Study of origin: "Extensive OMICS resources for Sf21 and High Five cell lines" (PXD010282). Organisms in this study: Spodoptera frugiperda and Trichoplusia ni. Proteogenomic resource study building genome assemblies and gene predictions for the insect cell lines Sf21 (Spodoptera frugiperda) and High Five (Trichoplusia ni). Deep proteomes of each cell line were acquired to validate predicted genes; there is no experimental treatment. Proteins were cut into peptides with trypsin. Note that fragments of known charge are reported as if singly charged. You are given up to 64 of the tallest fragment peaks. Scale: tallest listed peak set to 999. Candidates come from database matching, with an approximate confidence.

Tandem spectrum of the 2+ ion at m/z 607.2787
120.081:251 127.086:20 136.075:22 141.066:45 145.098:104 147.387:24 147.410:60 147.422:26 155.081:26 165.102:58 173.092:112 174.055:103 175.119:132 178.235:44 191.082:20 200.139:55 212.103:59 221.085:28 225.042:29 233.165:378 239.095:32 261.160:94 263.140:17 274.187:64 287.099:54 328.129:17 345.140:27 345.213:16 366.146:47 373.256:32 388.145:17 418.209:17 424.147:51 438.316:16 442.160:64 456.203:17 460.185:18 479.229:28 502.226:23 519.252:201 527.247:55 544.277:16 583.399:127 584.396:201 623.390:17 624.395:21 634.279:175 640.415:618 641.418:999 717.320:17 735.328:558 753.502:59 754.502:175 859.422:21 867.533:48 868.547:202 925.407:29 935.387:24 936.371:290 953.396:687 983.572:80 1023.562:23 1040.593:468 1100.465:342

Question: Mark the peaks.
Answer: 175.12 [y1 +R] | 418.21 [y3 +NE] | 519.25 [y4 +T] | 634.28 [y5 +D] | 735.33 [y6 +T] | 953.40 [y7 +W(+31.99)] | 1100.47 [y8 +F] | 261.16 [b2 +LF] | 479.23 [b3 +W(+31.99)] | 502.23 [y4-NH3] | 717.32 [y6-H2O] | 935.39 [y7-H2O] | 936.37 [y7-NH3] | 233.17 [a2] | 345.14 [internal TNE] | 366.15 [internal FW(+31.99)] | 120.08 [F immonium]

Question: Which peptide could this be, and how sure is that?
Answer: LFW(+31.99)TDTNER, probable

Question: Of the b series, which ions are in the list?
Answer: b2 and b3.

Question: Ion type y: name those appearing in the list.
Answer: y1, y3, y4, y5, y6, y7 and y8.